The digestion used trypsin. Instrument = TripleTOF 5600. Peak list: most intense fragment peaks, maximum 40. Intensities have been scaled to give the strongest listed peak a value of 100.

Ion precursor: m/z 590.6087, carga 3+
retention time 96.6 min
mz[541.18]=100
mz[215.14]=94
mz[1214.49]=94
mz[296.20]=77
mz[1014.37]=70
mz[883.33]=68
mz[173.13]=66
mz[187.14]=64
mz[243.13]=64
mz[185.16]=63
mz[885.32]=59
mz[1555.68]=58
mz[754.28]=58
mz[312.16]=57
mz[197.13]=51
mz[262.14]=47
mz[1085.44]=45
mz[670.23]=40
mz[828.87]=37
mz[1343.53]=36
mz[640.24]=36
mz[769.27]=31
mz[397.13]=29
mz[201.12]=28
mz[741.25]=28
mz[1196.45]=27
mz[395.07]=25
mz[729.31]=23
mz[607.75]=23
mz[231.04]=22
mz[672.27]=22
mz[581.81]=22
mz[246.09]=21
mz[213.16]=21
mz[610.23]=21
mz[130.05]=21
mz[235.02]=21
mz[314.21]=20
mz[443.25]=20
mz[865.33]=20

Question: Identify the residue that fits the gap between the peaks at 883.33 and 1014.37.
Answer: The interval measures 131.04 and matches methionine (M), residue mass 131.04.

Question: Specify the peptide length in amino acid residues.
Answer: 13 residues long.

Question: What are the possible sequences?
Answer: ITVIESLMNVC[Glutathione]DK
Estimated confidence: 90%

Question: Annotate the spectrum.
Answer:
- y2, 262.14
- y3, 670.23
- y4, 769.27
- y5, 883.33
- y6, 1014.37
- y8, 1214.49
- y8^2, 607.75
- y9, 1343.53
- y9^2, 672.27
- y11, 1555.68
- y12^2, 828.87
- b2, 215.14
- b3, 314.21
- y5-H2O, 865.33
- b2-H2O, 197.13
- b3-H2O, 296.20
- a2, 187.14
- TV internal, 201.12
- IE internal, 243.13
- MN internal, 246.09
- TVIE internal, 443.25